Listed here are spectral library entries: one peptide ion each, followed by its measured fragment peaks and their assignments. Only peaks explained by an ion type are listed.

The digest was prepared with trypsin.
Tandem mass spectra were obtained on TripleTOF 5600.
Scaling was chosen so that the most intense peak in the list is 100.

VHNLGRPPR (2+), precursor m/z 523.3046
209.143 2 a2+
237.139 10 b2+
255.148 2 y2-NH3+
327.215 3 internal-LGR
351.177 4 b3+
352.204 4 y3-NH3+
369.226 6 y3+
405.242 1 y7++
441.260 1 internal-NLGR
465.264 2 y8-NH3++
582.345 1 y5+
677.389 7 b6+
695.421 3 y6+
774.443 2 b7+
792.438 5 y7-NH3+
809.472 4 y7+
946.536 2 y8+
1045.601 100 prec+
Reliability: 99%

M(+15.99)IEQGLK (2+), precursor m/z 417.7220
130.085 45 y1-NH3+
147.112 44 y1+
197.128 10 b2-CH4SO+
233.130 62 a2+
260.198 14 y2+
261.127 12 b2+
297.119 25 internal-EQG-H2O
299.173 10 internal-QGL
315.132 9 internal-EQG
317.221 35 y3+
326.170 16 b3-CH4SO+
385.724 100 prec-CH4SO++
390.171 9 b3+
409.207 10 prec-NH3++
428.214 9 internal-IEQG
428.247 18 y4-NH3+
445.270 17 y4+
556.314 34 y5-H2O+
574.315 76 y5+
575.250 14 b5+
624.337 13 b6-CH4SO+
687.390 21 y6+
688.337 9 b6+
Reliability: 99%

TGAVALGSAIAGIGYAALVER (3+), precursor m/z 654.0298
299.169 23 internal-GAVA
386.204 32 y3-NH3+
403.222 30 y3+
513.299 38 b6+
587.357 56 y5+
658.382 60 y6+
728.381 23 b9+
821.451 55 y7+
878.471 100 y8+
969.523 49 b12+
1048.562 15 y10+
1119.608 30 y11+
Reliability: 99%

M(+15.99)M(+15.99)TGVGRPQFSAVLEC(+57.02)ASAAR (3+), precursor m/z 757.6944
231.080 12 b2-CH4SO+
295.080 36 b2+
387.205 11 y4-NH3+
404.218 21 y4+
475.262 26 y5+
552.220 16 b5+
569.265 12 b10++
635.297 53 y6+
736.364 10 prec-CH4SO+++
746.334 15 y7-H2O+
751.692 18 prec-H2O+++
764.335 81 y7+
851.434 11 y16-H2O++
860.428 28 y16++
877.425 100 y8+
976.489 34 y9+
1134.552 13 y11+
1224.534 13 b11+
1295.583 38 b12+
1394.629 24 b13+
1488.697 16 y14-H2O+
1507.737 14 b14+
1636.762 16 b15+
1875.946 91 y18+
1954.896 14 b18+
1959.017 27 y19-H2O+
1977.008 77 y19+
Reliability: 99%